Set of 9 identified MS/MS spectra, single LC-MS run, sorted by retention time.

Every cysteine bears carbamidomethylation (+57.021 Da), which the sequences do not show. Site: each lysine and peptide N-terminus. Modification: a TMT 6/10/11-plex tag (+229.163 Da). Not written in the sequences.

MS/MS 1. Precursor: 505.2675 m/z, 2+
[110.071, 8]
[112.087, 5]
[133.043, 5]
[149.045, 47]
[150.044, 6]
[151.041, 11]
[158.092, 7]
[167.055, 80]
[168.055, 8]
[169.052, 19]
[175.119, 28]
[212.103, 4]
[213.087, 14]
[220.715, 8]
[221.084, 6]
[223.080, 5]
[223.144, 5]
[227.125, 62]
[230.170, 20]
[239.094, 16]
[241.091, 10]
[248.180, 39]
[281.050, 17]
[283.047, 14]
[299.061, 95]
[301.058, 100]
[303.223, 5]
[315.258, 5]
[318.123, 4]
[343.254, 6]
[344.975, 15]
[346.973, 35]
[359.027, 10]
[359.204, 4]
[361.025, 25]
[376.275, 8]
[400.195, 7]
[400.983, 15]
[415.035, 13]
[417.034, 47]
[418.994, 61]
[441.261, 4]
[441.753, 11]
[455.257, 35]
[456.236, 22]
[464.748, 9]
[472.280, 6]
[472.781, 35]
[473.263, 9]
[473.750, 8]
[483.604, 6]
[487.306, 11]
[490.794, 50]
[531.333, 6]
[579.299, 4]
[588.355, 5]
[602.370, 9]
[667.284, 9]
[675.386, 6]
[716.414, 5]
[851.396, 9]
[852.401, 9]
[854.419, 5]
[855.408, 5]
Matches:
#1 LASSSCR (probable, 90%)
Mods: only the fixed ones | Monoisotopic mass: 1008.5225 Da | Mass error: -2.1 ppm | Bonds covered: 4 of 6 | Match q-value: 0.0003 | Precursor neutral mass: 1008.520 Da | Order not fixed by the main ion series: A2-S4
Fragment matches:
[110.071, 8] <?>
[112.087, 5] <Imm-R-NH3>
[133.043, 5] <Imm-C(cam)>
[149.045, 47] <?>
[150.044, 6] <?>
[151.041, 11] <?>
[158.092, 7] <y1-NH3>
[167.055, 80] <?>
[168.055, 8] <?>
[169.052, 19] <?>
[175.119, 28] <y1>
[212.103, 4] <?>
[213.087, 14] <?>
[220.715, 8] <?>
[221.084, 6] <?>
[223.080, 5] <?>
[223.144, 5] <?>
[227.125, 62] <?>
[230.170, 20] <intact tag>
[239.094, 16] <?>
[241.091, 10] <?>
[248.180, 39] <?>
[281.050, 17] <?>
[283.047, 14] <?>
[299.061, 95] <?>
[301.058, 100] <?>
[303.223, 5] <?>
[315.258, 5] <a1>
[318.123, 4] <y2-NH3>
[343.254, 6] <b1>
[344.975, 15] <?>
[346.973, 35] <?>
[359.027, 10] <?>
[359.204, 4] <?>
[361.025, 25] <?>
[376.275, 8] <?>
[400.195, 7] <?>
[400.983, 15] <?>
[415.035, 13] <?>
[417.034, 47] <?>
[418.994, 61] <?>
[441.261, 4] <?>
[441.753, 11] <?>
[455.257, 35] <?>
[456.236, 22] <?>
[464.748, 9] <?>
[472.280, 6] <?>
[472.781, 35] <?>
[473.263, 9] <?>
[473.750, 8] <?>
[483.604, 6] <?>
[487.306, 11] <?>
[490.794, 50] <?>
[531.333, 6] <?>
[579.299, 4] <?>
[588.355, 5] <b4>
[602.370, 9] <?>
[667.284, 9] <y6>
[675.386, 6] <b5>
[716.414, 5] <?>
[851.396, 9] <?>
[852.401, 9] <?>
[854.419, 5] <?>
[855.408, 5] <?>

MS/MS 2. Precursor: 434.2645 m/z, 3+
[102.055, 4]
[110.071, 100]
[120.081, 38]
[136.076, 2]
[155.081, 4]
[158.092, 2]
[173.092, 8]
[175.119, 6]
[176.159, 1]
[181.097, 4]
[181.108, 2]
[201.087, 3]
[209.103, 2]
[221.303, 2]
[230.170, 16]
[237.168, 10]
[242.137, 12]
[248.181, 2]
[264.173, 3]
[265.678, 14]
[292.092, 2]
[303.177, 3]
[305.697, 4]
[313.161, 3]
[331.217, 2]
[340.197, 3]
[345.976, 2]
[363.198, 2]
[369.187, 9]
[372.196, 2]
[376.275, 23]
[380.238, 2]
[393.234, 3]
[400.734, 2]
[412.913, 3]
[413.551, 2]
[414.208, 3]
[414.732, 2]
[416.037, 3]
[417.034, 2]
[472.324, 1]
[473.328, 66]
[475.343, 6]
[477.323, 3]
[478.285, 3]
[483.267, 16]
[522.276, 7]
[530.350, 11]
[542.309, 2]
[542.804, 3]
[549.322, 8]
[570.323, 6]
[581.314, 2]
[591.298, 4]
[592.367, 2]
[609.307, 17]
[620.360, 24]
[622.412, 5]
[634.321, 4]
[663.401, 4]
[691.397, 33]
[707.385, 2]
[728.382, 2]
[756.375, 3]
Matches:
#1 TFAAAHPK (confident, 99%)
Mods: only the fixed ones | Monoisotopic mass: 1299.7705 Da | Mass error: +0.9 ppm | Bonds covered: 7 of 7 | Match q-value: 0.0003 | Precursor neutral mass: 1299.772 Da | Order not fixed by the main ion series: none
Fragment matches:
[102.055, 4] <?>
[110.071, 100] <Imm-H>
[120.081, 38] <Imm-F>
[136.076, 2] <?>
[155.081, 4] <?>
[158.092, 2] <?>
[173.092, 8] <?>
[175.119, 6] <?>
[176.159, 1] <?>
[181.097, 4] <?>
[181.108, 2] <AH-CO internal>
[201.087, 3] <?>
[209.103, 2] <AH internal>
[221.303, 2] <?>
[230.170, 16] <intact tag>
[237.168, 10] <y2^2>
[242.137, 12] <?>
[248.181, 2] <?>
[264.173, 3] <?>
[265.678, 14] <?>
[292.092, 2] <?>
[303.177, 3] <?>
[305.697, 4] <y3^2>
[313.161, 3] <?>
[331.217, 2] <b1>
[340.197, 3] <?>
[345.976, 2] <?>
[363.198, 2] <?>
[369.187, 9] <?>
[372.196, 2] <?>
[376.275, 23] <y1>
[380.238, 2] <?>
[393.234, 3] <?>
[400.734, 2] <?>
[412.913, 3] <?>
[413.551, 2] <?>
[414.208, 3] <?>
[414.732, 2] <b6^2>
[416.037, 3] <?>
[417.034, 2] <?>
[472.324, 1] <?>
[473.328, 66] <y2>
[475.343, 6] <?>
[477.323, 3] <?>
[478.285, 3] <b2>
[483.267, 16] <?>
[522.276, 7] <?>
[530.350, 11] <?>
[542.309, 2] <?>
[542.804, 3] <?>
[549.322, 8] <b3>
[570.323, 6] <?>
[581.314, 2] <?>
[591.298, 4] <?>
[592.367, 2] <a4>
[609.307, 17] <?>
[620.360, 24] <b4>
[622.412, 5] <?>
[634.321, 4] <?>
[663.401, 4] <a5>
[691.397, 33] <b5>
[707.385, 2] <?>
[728.382, 2] <?>
[756.375, 3] <?>

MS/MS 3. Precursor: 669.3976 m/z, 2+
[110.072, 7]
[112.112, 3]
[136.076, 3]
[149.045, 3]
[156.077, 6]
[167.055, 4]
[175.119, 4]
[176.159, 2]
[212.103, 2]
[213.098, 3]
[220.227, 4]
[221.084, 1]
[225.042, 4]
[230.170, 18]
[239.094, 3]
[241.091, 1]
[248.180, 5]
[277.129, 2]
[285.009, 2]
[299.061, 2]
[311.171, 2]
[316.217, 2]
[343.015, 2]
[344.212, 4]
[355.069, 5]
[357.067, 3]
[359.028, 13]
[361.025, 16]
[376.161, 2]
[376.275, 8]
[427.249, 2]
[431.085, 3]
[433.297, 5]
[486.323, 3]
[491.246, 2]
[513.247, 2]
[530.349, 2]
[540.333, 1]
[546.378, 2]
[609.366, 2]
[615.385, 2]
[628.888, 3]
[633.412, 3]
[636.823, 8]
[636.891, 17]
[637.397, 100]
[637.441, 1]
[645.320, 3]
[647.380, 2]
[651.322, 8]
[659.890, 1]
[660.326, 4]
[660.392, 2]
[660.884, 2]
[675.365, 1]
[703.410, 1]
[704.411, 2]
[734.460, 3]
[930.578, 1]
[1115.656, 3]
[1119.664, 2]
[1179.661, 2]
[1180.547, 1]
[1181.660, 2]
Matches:
#1 NM(ox)ITSLGK (probable, 90%)
Mods: oxidation on M2 | Monoisotopic mass: 1336.7790 Da | Mass error: +1.2 ppm | Bonds covered: 7 of 7 | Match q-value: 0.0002 | Precursor neutral mass: 1336.781 Da | Order not fixed by the main ion series: none
Fragment matches:
[110.072, 7] <?>
[112.112, 3] <?>
[136.076, 3] <?>
[149.045, 3] <?>
[156.077, 6] <?>
[167.055, 4] <?>
[175.119, 4] <?>
[176.159, 2] <?>
[212.103, 2] <?>
[213.098, 3] <?>
[220.227, 4] <?>
[221.084, 1] <?>
[225.042, 4] <?>
[230.170, 18] <intact tag>
[239.094, 3] <?>
[241.091, 1] <?>
[248.180, 5] <?>
[277.129, 2] <?>
[285.009, 2] <?>
[299.061, 2] <?>
[311.171, 2] <?>
[316.217, 2] <a1>
[343.015, 2] <?>
[344.212, 4] <b1>
[355.069, 5] <?>
[357.067, 3] <?>
[359.028, 13] <?>
[361.025, 16] <?>
[376.161, 2] <?>
[376.275, 8] <y1>
[427.249, 2] <b2-CH4SO>
[431.085, 3] <?>
[433.297, 5] <y2>
[486.323, 3] <?>
[491.246, 2] <b2>
[513.247, 2] <?>
[530.349, 2] <?>
[540.333, 1] <b3-CH4SO>
[546.378, 2] <y3>
[609.366, 2] <?>
[615.385, 2] <?>
[628.888, 3] <?>
[633.412, 3] <y4>
[636.823, 8] <?>
[636.891, 17] <?>
[637.397, 100] <parent-CH4SO^2>
[637.441, 1] <?>
[645.320, 3] <?>
[647.380, 2] <?>
[651.322, 8] <?>
[659.890, 1] <?>
[660.326, 4] <?>
[660.392, 2] <parent-H2O^2>
[660.884, 2] <parent-NH3^2>
[675.365, 1] <?>
[703.410, 1] <?>
[704.411, 2] <?>
[734.460, 3] <y5>
[930.578, 1] <y7-CH4SO>
[1115.656, 3] <?>
[1119.664, 2] <?>
[1179.661, 2] <?>
[1180.547, 1] <?>
[1181.660, 2] <?>

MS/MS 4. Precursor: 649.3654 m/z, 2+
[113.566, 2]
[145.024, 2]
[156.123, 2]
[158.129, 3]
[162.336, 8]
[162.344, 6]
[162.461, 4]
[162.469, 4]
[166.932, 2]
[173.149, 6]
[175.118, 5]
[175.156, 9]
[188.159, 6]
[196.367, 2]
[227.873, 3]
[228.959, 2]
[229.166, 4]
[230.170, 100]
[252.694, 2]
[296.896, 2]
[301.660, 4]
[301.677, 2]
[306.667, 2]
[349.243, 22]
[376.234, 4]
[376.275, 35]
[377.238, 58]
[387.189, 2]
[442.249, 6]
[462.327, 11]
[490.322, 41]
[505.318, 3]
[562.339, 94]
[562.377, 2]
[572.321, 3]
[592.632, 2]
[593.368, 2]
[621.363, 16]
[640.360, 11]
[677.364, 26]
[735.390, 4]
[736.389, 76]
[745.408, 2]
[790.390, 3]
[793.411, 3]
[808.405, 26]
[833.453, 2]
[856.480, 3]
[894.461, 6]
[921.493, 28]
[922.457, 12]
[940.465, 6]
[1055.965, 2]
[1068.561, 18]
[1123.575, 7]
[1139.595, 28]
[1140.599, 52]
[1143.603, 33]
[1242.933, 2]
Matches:
#1 FLMDGEK (confident, 99%)
Mods: only the fixed ones | Monoisotopic mass: 1296.7154 Da | Mass error: +0.7 ppm | Bonds covered: 6 of 6 | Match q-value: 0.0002 | Precursor neutral mass: 1296.716 Da | Order not fixed by the main ion series: none
Fragment matches:
[113.566, 2] <?>
[145.024, 2] <?>
[156.123, 2] <?>
[158.129, 3] <?>
[162.336, 8] <?>
[162.344, 6] <?>
[162.461, 4] <?>
[162.469, 4] <?>
[166.932, 2] <?>
[173.149, 6] <?>
[175.118, 5] <?>
[175.156, 9] <?>
[188.159, 6] <?>
[196.367, 2] <?>
[227.873, 3] <?>
[228.959, 2] <?>
[229.166, 4] <?>
[230.170, 100] <intact tag>
[252.694, 2] <?>
[296.896, 2] <?>
[301.660, 4] <?>
[301.677, 2] <?>
[306.667, 2] <?>
[349.243, 22] <a1>
[376.234, 4] <?>
[376.275, 35] <y1>
[377.238, 58] <b1>
[387.189, 2] <?>
[442.249, 6] <?>
[462.327, 11] <a2>
[490.322, 41] <b2>
[505.318, 3] <y2>
[562.339, 94] <y3>
[562.377, 2] <?>
[572.321, 3] <?>
[592.632, 2] <?>
[593.368, 2] <a3>
[621.363, 16] <b3>
[640.360, 11] <parent-H2O^2>
[677.364, 26] <y4>
[735.390, 4] <?>
[736.389, 76] <b4>
[745.408, 2] <?>
[790.390, 3] <y5-H2O>
[793.411, 3] <b5>
[808.405, 26] <y5>
[833.453, 2] <?>
[856.480, 3] <?>
[894.461, 6] <a6>
[921.493, 28] <y6>
[922.457, 12] <b6>
[940.465, 6] <?>
[1055.965, 2] <?>
[1068.561, 18] <?>
[1123.575, 7] <?>
[1139.595, 28] <?>
[1140.599, 52] <?>
[1143.603, 33] <?>
[1242.933, 2] <?>

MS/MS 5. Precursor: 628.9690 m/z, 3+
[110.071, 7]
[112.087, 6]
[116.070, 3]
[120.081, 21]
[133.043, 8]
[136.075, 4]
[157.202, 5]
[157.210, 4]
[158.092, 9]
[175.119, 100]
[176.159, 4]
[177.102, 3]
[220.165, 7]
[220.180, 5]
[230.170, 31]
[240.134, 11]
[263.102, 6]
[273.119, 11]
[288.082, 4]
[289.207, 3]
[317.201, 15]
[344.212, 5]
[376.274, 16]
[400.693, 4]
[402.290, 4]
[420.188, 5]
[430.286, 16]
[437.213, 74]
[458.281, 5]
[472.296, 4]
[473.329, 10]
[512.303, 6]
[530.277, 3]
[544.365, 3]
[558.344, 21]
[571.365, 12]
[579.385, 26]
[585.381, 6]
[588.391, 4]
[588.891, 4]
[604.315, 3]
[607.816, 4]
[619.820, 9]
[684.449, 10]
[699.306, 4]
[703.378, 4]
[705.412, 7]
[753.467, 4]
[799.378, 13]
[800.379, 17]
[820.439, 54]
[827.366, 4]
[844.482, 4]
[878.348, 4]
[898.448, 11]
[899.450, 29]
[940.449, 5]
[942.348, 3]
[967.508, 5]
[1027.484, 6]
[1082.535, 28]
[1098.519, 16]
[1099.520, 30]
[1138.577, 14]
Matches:
#1 DILLCVDDTDSSM(ox)R (probable, 90%)
Mods: oxidation on M13 | Monoisotopic mass: 1883.8808 Da | Mass error: +2.3 ppm | Bonds covered: 6 of 13 | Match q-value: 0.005 | Precursor neutral mass: 1883.885 Da | Order not fixed by the main ion series: D1-I2, D7-M13
Fragment matches:
[110.071, 7] <?>
[112.087, 6] <Imm-R-NH3>
[116.070, 3] <?>
[120.081, 21] <?>
[133.043, 8] <Imm-C(cam)>
[136.075, 4] <?>
[157.202, 5] <?>
[157.210, 4] <?>
[158.092, 9] <y1-NH3>
[175.119, 100] <y1>
[176.159, 4] <?>
[177.102, 3] <?>
[220.165, 7] <?>
[220.180, 5] <?>
[230.170, 31] <intact tag>
[240.134, 11] <?>
[263.102, 6] <?>
[273.119, 11] <?>
[288.082, 4] <?>
[289.207, 3] <?>
[317.201, 15] <a1>
[344.212, 5] <?>
[376.274, 16] <?>
[400.693, 4] <?>
[402.290, 4] <?>
[420.188, 5] <?>
[430.286, 16] <a2>
[437.213, 74] <?>
[458.281, 5] <b2>
[472.296, 4] <?>
[473.329, 10] <?>
[512.303, 6] <?>
[530.277, 3] <?>
[544.365, 3] <?>
[558.344, 21] <?>
[571.365, 12] <b3>
[579.385, 26] <?>
[585.381, 6] <?>
[588.391, 4] <?>
[588.891, 4] <?>
[604.315, 3] <?>
[607.816, 4] <?>
[619.820, 9] <?>
[684.449, 10] <b4>
[699.306, 4] <?>
[703.378, 4] <?>
[705.412, 7] <?>
[753.467, 4] <?>
[799.378, 13] <?>
[800.379, 17] <?>
[820.439, 54] <?>
[827.366, 4] <?>
[844.482, 4] <b5>
[878.348, 4] <y8-CH4SO>
[898.448, 11] <?>
[899.450, 29] <?>
[940.449, 5] <?>
[942.348, 3] <y8>
[967.508, 5] <?>
[1027.484, 6] <?>
[1082.535, 28] <?>
[1098.519, 16] <?>
[1099.520, 30] <?>
[1138.577, 14] <?>
Probable second peptide in the scan: SIQFDFDR (2+), giving y3 437.213, b3 558.344, y5 699.306, b4 705.412, b5 820.439, y6 827.366, y7 940.449, b6 967.508, b7 1082.535

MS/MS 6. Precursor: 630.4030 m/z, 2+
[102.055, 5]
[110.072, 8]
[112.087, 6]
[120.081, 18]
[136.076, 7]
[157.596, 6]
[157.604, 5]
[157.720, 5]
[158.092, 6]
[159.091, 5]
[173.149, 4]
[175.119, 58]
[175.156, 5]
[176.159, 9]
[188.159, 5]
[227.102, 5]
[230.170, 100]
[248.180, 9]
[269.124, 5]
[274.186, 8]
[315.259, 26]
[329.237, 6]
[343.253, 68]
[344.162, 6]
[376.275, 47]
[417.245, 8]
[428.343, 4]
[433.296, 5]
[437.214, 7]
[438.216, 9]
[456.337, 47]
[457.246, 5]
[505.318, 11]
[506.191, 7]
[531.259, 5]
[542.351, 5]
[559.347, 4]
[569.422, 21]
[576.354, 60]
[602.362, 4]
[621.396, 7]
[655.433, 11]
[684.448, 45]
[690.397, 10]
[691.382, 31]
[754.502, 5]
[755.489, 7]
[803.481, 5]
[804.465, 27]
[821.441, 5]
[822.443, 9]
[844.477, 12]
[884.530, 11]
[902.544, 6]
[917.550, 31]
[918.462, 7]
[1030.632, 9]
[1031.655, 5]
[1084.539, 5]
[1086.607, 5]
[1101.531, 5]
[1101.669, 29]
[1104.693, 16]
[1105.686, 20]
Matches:
#1 LLIDAEK (confident, 99%)
Mods: only the fixed ones | Monoisotopic mass: 1258.7902 Da | Mass error: +1.0 ppm | Bonds covered: 6 of 6 | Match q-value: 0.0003 | Precursor neutral mass: 1258.791 Da | Order not fixed by the main ion series: none
Fragment matches:
[102.055, 5] <Imm-E>
[110.072, 8] <?>
[112.087, 6] <?>
[120.081, 18] <?>
[136.076, 7] <?>
[157.596, 6] <?>
[157.604, 5] <?>
[157.720, 5] <?>
[158.092, 6] <?>
[159.091, 5] <?>
[173.149, 4] <?>
[175.119, 58] <?>
[175.156, 5] <?>
[176.159, 9] <?>
[188.159, 5] <?>
[227.102, 5] <?>
[230.170, 100] <intact tag>
[248.180, 9] <?>
[269.124, 5] <?>
[274.186, 8] <?>
[315.259, 26] <a1>
[329.237, 6] <?>
[343.253, 68] <b1>
[344.162, 6] <?>
[376.275, 47] <y1>
[417.245, 8] <?>
[428.343, 4] <a2>
[433.296, 5] <?>
[437.214, 7] <?>
[438.216, 9] <?>
[456.337, 47] <b2>
[457.246, 5] <?>
[505.318, 11] <y2>
[506.191, 7] <?>
[531.259, 5] <?>
[542.351, 5] <?>
[559.347, 4] <?>
[569.422, 21] <b3>
[576.354, 60] <y3>
[602.362, 4] <?>
[621.396, 7] <parent-H2O^2>
[655.433, 11] <?>
[684.448, 45] <b4>
[690.397, 10] <?>
[691.382, 31] <y4>
[754.502, 5] <?>
[755.489, 7] <b5>
[803.481, 5] <?>
[804.465, 27] <y5>
[821.441, 5] <?>
[822.443, 9] <?>
[844.477, 12] <?>
[884.530, 11] <b6>
[902.544, 6] <?>
[917.550, 31] <y6>
[918.462, 7] <?>
[1030.632, 9] <?>
[1031.655, 5] <?>
[1084.539, 5] <?>
[1086.607, 5] <?>
[1101.531, 5] <?>
[1101.669, 29] <?>
[1104.693, 16] <?>
[1105.686, 20] <?>

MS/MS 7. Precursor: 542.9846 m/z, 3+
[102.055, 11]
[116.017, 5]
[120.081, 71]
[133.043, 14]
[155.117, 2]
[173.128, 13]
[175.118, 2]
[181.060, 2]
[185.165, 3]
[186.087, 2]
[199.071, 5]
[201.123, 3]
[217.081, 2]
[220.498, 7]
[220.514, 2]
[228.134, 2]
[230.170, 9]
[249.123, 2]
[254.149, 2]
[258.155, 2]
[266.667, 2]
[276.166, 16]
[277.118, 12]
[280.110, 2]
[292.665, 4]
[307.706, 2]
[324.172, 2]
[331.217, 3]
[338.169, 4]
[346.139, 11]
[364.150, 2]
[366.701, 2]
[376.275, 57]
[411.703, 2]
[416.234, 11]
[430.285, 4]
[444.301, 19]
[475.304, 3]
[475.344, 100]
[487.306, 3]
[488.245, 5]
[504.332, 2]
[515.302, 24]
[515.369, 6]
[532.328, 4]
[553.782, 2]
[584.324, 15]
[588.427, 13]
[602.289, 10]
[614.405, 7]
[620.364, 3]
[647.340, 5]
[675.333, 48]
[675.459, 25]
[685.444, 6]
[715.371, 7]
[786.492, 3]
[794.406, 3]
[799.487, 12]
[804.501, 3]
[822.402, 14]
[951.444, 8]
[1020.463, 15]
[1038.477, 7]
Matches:
#1 TVIAANILNPDTR (probable, 90%)
Mods: only the fixed ones | Monoisotopic mass: 1625.9304 Da | Mass error: +1.0 ppm | Bonds covered: 10 of 12 | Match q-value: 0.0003 | Precursor neutral mass: 1625.932 Da | Order not fixed by the main ion series: I3-A4, P10-D11
Fragment matches:
[102.055, 11] <?>
[116.017, 5] <?>
[120.081, 71] <?>
[133.043, 14] <?>
[155.117, 2] <?>
[173.128, 13] <?>
[175.118, 2] <y1>
[181.060, 2] <?>
[185.165, 3] <?>
[186.087, 2] <?>
[199.071, 5] <?>
[201.123, 3] <?>
[217.081, 2] <?>
[220.498, 7] <?>
[220.514, 2] <?>
[228.134, 2] <?>
[230.170, 9] <intact tag>
[249.123, 2] <?>
[254.149, 2] <?>
[258.155, 2] <y2-H2O>
[266.667, 2] <?>
[276.166, 16] <y2>
[277.118, 12] <?>
[280.110, 2] <?>
[292.665, 4] <?>
[307.706, 2] <?>
[324.172, 2] <?>
[331.217, 3] <b1>
[338.169, 4] <?>
[346.139, 11] <?>
[364.150, 2] <?>
[366.701, 2] <?>
[376.275, 57] <?>
[411.703, 2] <?>
[416.234, 11] <?>
[430.285, 4] <b2>
[444.301, 19] <?>
[475.304, 3] <?>
[475.344, 100] <?>
[487.306, 3] <?>
[488.245, 5] <y4>
[504.332, 2] <?>
[515.302, 24] <?>
[515.369, 6] <a3>
[532.328, 4] <?>
[553.782, 2] <?>
[584.324, 15] <?>
[588.427, 13] <?>
[602.289, 10] <y5>
[614.405, 7] <b4>
[620.364, 3] <?>
[647.340, 5] <?>
[675.333, 48] <?>
[675.459, 25] <?>
[685.444, 6] <b5>
[715.371, 7] <y6>
[786.492, 3] <?>
[794.406, 3] <?>
[799.487, 12] <b6>
[804.501, 3] <?>
[822.402, 14] <?>
[951.444, 8] <?>
[1020.463, 15] <?>
[1038.477, 7] <?>

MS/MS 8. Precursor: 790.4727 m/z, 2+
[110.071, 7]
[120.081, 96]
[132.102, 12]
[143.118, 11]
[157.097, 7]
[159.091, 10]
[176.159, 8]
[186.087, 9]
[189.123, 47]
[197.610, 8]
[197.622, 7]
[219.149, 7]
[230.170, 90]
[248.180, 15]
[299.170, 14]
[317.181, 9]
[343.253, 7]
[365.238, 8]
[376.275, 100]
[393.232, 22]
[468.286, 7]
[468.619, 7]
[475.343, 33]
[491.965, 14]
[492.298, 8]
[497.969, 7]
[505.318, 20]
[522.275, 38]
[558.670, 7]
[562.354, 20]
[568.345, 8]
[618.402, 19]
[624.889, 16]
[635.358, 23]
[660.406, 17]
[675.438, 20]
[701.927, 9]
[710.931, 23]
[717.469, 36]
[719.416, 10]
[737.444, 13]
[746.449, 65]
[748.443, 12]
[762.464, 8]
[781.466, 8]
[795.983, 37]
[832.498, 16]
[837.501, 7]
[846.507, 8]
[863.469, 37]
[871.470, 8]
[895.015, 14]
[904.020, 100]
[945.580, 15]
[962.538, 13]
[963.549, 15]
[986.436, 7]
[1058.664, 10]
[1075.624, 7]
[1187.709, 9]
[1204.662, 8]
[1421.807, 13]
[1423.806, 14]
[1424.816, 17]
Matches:
#1 YEILDVLEK (confident, 99%)
Mods: only the fixed ones | Monoisotopic mass: 1578.9275 Da | Mass error: +2.1 ppm | Bonds covered: 8 of 8 | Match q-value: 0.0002 | Precursor neutral mass: 1578.931 Da | Order not fixed by the main ion series: none
Fragment matches:
[110.071, 7] <?>
[120.081, 96] <?>
[132.102, 12] <?>
[143.118, 11] <?>
[157.097, 7] <?>
[159.091, 10] <?>
[176.159, 8] <?>
[186.087, 9] <?>
[189.123, 47] <?>
[197.610, 8] <?>
[197.622, 7] <?>
[219.149, 7] <?>
[230.170, 90] <intact tag>
[248.180, 15] <?>
[299.170, 14] <?>
[317.181, 9] <?>
[343.253, 7] <?>
[365.238, 8] <a1>
[376.275, 100] <y1>
[393.232, 22] <b1>
[468.286, 7] <?>
[468.619, 7] <?>
[475.343, 33] <?>
[491.965, 14] <?>
[492.298, 8] <?>
[497.969, 7] <?>
[505.318, 20] <y2>
[522.275, 38] <b2>
[558.670, 7] <?>
[562.354, 20] <?>
[568.345, 8] <?>
[618.402, 19] <y3>
[624.889, 16] <?>
[635.358, 23] <b3>
[660.406, 17] <?>
[675.438, 20] <?>
[701.927, 9] <?>
[710.931, 23] <?>
[717.469, 36] <y4>
[719.416, 10] <?>
[737.444, 13] <?>
[746.449, 65] <?>
[748.443, 12] <b4>
[762.464, 8] <?>
[781.466, 8] <parent-H2O^2>
[795.983, 37] <?>
[832.498, 16] <y5>
[837.501, 7] <?>
[846.507, 8] <?>
[863.469, 37] <b5>
[871.470, 8] <?>
[895.015, 14] <?>
[904.020, 100] <?>
[945.580, 15] <y6>
[962.538, 13] <b6>
[963.549, 15] <b6 iso1>
[986.436, 7] <?>
[1058.664, 10] <y7>
[1075.624, 7] <b7>
[1187.709, 9] <y8>
[1204.662, 8] <b8>
[1421.807, 13] <?>
[1423.806, 14] <?>
[1424.816, 17] <?>

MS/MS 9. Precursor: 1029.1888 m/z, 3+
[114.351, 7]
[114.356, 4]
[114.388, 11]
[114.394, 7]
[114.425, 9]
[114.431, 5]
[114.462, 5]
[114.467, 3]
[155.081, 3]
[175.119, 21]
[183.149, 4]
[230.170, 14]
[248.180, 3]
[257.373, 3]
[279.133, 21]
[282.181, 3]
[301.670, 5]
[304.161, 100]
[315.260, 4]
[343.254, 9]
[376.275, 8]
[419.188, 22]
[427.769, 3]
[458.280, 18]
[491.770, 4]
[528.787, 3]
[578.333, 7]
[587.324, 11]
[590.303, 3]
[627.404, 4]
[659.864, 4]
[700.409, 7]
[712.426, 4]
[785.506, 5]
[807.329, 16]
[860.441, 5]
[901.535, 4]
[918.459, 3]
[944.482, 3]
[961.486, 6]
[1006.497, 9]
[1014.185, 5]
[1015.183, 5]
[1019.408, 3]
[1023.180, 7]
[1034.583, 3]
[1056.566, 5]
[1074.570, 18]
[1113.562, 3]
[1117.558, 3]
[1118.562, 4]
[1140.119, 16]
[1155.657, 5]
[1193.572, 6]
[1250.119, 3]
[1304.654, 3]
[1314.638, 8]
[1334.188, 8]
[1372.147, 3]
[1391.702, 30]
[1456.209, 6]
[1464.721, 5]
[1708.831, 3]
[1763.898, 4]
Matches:
#1 LDEICTLPGIAGLAVGTRPDCLDDER (probable, 90%)
Mods: only the fixed ones | Monoisotopic mass: 3084.5423 Da | Mass error: +0.7 ppm | Bonds covered: 12 of 25 | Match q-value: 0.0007 | Precursor neutral mass: 3084.545 Da | Order not fixed by the main ion series: P8-R18, P19-D20, C21-D23
Fragment matches:
[114.351, 7] <?>
[114.356, 4] <?>
[114.388, 11] <?>
[114.394, 7] <?>
[114.425, 9] <?>
[114.431, 5] <?>
[114.462, 5] <?>
[114.467, 3] <?>
[155.081, 3] <PG internal>
[175.119, 21] <y1>
[183.149, 4] <?>
[230.170, 14] <intact tag>
[248.180, 3] <?>
[257.373, 3] <?>
[279.133, 21] <?>
[282.181, 3] <?>
[301.670, 5] <?>
[304.161, 100] <y2>
[315.260, 4] <a1>
[343.254, 9] <b1>
[376.275, 8] <?>
[419.188, 22] <y3>
[427.769, 3] <?>
[458.280, 18] <b2>
[491.770, 4] <?>
[528.787, 3] <?>
[578.333, 7] <?>
[587.324, 11] <b3>
[590.303, 3] <?>
[627.404, 4] <?>
[659.864, 4] <?>
[700.409, 7] <b4>
[712.426, 4] <?>
[785.506, 5] <?>
[807.329, 16] <y6>
[860.441, 5] <b5>
[901.535, 4] <?>
[918.459, 3] <?>
[944.482, 3] <?>
[961.486, 6] <b6>
[1006.497, 9] <y19^2>
[1014.185, 5] <?>
[1015.183, 5] <?>
[1019.408, 3] <y8>
[1023.180, 7] <parent-H2O^3>
[1034.583, 3] <?>
[1056.566, 5] <b7-H2O>
[1074.570, 18] <b7>
[1113.562, 3] <y21^2>
[1117.558, 3] <?>
[1118.562, 4] <?>
[1140.119, 16] <b20^2>
[1155.657, 5] <?>
[1193.572, 6] <y22^2>
[1250.119, 3] <y23^2>
[1304.654, 3] <?>
[1314.638, 8] <y24^2>
[1334.188, 8] <b23^2>
[1372.147, 3] <y25^2>
[1391.702, 30] <b24^2>
[1456.209, 6] <b25^2>
[1464.721, 5] <?>
[1708.831, 3] <?>
[1763.898, 4] <?>

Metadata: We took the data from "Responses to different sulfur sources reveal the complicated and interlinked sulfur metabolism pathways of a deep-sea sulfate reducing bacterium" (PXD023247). Sample organism: Oceanidesulfovibrio marinus. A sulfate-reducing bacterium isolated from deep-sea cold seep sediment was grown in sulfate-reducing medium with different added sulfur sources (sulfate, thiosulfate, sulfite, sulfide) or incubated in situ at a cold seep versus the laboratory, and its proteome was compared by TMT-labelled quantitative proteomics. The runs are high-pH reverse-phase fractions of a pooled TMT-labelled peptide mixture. Conditions of this sample: run type: fraction series; strain: CS1; material: cells. enzyme=trypsin. Spectra were recorded on Q Exactive Plus using HCD fragmentation.